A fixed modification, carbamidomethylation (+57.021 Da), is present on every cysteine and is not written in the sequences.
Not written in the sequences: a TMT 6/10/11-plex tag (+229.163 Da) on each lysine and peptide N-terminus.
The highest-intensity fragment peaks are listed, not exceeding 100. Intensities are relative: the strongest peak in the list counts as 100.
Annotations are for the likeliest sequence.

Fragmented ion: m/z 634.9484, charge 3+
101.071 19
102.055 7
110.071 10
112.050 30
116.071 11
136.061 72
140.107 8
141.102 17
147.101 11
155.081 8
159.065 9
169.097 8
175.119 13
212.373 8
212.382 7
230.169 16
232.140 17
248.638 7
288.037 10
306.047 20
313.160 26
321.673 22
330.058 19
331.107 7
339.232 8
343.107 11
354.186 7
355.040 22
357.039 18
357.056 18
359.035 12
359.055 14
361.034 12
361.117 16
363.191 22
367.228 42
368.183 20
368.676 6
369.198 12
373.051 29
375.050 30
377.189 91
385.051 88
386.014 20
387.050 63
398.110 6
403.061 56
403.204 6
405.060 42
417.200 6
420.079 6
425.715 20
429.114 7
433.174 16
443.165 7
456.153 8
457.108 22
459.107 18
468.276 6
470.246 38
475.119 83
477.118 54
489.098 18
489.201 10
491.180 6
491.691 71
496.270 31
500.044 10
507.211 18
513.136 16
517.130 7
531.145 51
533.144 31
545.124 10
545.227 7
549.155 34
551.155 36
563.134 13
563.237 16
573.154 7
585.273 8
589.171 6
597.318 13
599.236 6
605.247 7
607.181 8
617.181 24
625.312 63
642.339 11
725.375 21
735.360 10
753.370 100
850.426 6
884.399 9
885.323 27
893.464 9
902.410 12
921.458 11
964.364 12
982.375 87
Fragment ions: [(175.119, "y1"), (232.140, "y2"), (369.198, "y3"), (470.246, "y4"), (585.273, "y5"), (885.323, "y7"), (443.165, "y7^2+"), (982.375, "y8"), (491.691, "y8^2+"), (367.228, "b1"), (496.270, "b2"), (248.638, "b2^2+"), (625.312, "b3"), (313.160, "b3^2+"), (753.370, "b4"), (377.189, "b4^2+"), (850.426, "b5"), (425.715, "b5^2+"), (921.458, "b6"), (964.364, "y8-18"), (735.360, "b4-18"), (368.183, "b4-18^2+"), (368.676, "b4-17^2+"), (417.200, "b5-17^2+"), (339.232, "a1"), (468.276, "a2"), (597.318, "a3"), (725.375, "a4"), (893.464, "a6"), (398.110, "int PGY[+79.9663]"), (513.136, "int PGY[+79.9663]D"), (517.130, "int GY[+79.9663]DT"), (101.071, "imm(Q)"), (102.055, "imm(E)"), (110.071, "imm(H)"), (230.169, "intact tag")]
Rank 1: HEEQPAPGY[+79.9663]DTHGR
Confidence: 0.99
Modified residues: phosphorylation on Y9; Calculated monoisotopic mass: 1901.8260 Da; Share of listed intensity explained: 40%; Protein match: Tight junction protein 1 (TJP1, Q07157); Protein positions: 1157-1170; Observed mass: 1901.823 Da

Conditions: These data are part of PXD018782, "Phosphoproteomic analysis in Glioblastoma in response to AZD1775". The sample was taken from Homo sapiens. Conditions of this sample: strain: patient-derived xenograft line GBM12; material: glioblastoma xenograft tumour tissue; health: glioblastoma; method: TMT5plex labelling. The proteins were cleaved with trypsin. Spectra were acquired by HCD fragmentation.